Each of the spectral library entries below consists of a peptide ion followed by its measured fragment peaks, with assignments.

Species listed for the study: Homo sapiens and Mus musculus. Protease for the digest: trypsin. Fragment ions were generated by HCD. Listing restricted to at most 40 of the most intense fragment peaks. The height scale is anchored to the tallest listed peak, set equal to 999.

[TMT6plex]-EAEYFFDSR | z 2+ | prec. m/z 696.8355
-----
  262.150; 999 [y2+]
  559.291; 255 [b3+]
  230.169; 247 [intact tag]
  722.353; 246 [b4+]
  1131.516; 193 [b7+]
  175.118; 145 [y1+]
  359.212; 144 [b1+]
  869.420; 144 [b5+]
  120.080; 128 [immonium F]
  1236.537; 120
  1235.537; 115
  245.123; 99 [y2-NH3+]
  331.218; 81 [a1+]
  158.092; 78 [y1-NH3+]
  430.250; 72 [b2+]
  1034.455; 72 [y8+]
  1234.538; 60
  248.180; 59
  834.374; 57 [y6+]
  136.075; 50 [immonium Y]
  531.295; 46 [a3+]
  694.360; 42 [a4+]
  841.430; 41 [a5+]
  1218.515; 41
  402.254; 36 [a2+]
  376.275; 35
  1016.487; 34 [b6+]
  1035.471; 26
  360.152; 25 [y3-NH3+]
  110.071; 24
  232.140; 24
  188.159; 24
  1220.530; 23
  1163.489; 23
  244.140; 22 [y2-H2O+]
  963.418; 21 [y7+]
  687.826; 21 [parent-H2O++]
  175.155; 21
  203.103; 20
  507.219; 20 [y4-NH3+]
-----
How sure: firm

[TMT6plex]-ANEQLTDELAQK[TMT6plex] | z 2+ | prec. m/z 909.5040
-----
  230.170; 999 [intact tag]
  376.275; 450 [y1+]
  672.351; 436 [b4+]
  1001.508; 347 [b7+]
  544.292; 325 [b3+]
  575.371; 323 [y3+]
  504.334; 315 [y2+]
  1130.549; 315 [b8+]
  301.207; 248 [b1+]
  817.496; 237 [y5+]
  785.435; 215 [b5+]
  415.250; 193 [b2+]
  1033.569; 187 [y7+]
  900.989; 182 [parent-NH3++]
  516.298; 180 [a3+]
  688.455; 180 [y4+]
  1243.631; 170 [b9+]
  1660.863; 155
  273.212; 154 [a1+]
  644.356; 128 [a4+]
  886.483; 125 [b6+]
  1314.666; 114 [b10+]
  932.524; 111 [y6+]
  288.203; 108
  1146.654; 95 [y8+]
  757.438; 88 [a5+]
  900.492; 83 [parent-H2O++]
  188.159; 78
  561.319; 74
  1442.727; 67 [b11+]
  387.255; 62 [a2+]
  1659.862; 59
  1102.559; 56 [a8+]
  487.308; 55 [y2-NH3+]
  1274.707; 50 [y9+]
  176.159; 49
  1643.845; 48
  1517.800; 47 [y11+]
  1588.828; 47
  799.487; 44 [y5-H2O+]
-----
How sure: firm